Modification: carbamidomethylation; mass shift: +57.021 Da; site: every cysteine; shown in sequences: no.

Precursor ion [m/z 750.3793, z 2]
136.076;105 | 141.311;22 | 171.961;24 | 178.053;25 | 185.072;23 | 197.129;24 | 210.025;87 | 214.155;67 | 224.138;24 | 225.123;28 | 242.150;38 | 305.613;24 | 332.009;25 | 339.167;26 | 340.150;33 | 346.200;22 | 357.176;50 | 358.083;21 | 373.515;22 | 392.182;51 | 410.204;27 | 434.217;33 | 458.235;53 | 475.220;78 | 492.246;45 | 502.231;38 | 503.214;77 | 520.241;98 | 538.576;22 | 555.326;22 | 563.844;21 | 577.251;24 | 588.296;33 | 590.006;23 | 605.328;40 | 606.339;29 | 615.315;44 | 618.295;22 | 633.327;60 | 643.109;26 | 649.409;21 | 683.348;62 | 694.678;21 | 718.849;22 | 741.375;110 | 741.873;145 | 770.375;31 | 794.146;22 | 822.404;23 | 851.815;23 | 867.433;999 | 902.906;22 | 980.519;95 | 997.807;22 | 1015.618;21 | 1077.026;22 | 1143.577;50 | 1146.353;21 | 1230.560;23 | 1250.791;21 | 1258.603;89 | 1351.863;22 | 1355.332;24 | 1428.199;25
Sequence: QLDYLPSPQPGER
Reliability: near certain, 99%
Precursor mass error: +1.6 ppm
Matched intensity: 72%
Backbone bonds with an ion: 7 of 12
Order taken from the database: Q1-L2, P8-Q9, P10-R13
What each peak is:
458.235 → y4
683.348 → y6
770.375 → y7
867.433 → y8
434.217 → y8²⁺
980.519 → y9
1143.577 → y10
1258.603 → y11
242.150 → b2
357.176 → b3
520.241 → b4
633.327 → b5
224.138 → b2-H2O
225.123 → b2-NH3
339.167 → b3-H2O
340.150 → b3-NH3
502.231 → b4-H2O
503.214 → b4-NH3
615.315 → b5-H2O
214.155 → a2
492.246 → a4
605.328 → a5
741.375 → prec-H2O²⁺
741.873 → prec-NH3²⁺
392.182 → int. LDY
410.204 → int. PSPQ
136.076 → imm(Y)

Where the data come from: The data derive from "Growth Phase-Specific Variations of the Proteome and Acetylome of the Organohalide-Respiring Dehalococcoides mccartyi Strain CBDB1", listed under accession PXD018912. The sample material stems from Dehalococcoides mccartyi CBDB1. Recorded for this sample: strain: CBDB1; material: cells; medium: carbonate-buffered synthetic medium with acetate, hydrogen and 1,2,3-trichlorobenzene. Proteolytic enzyme: trypsin.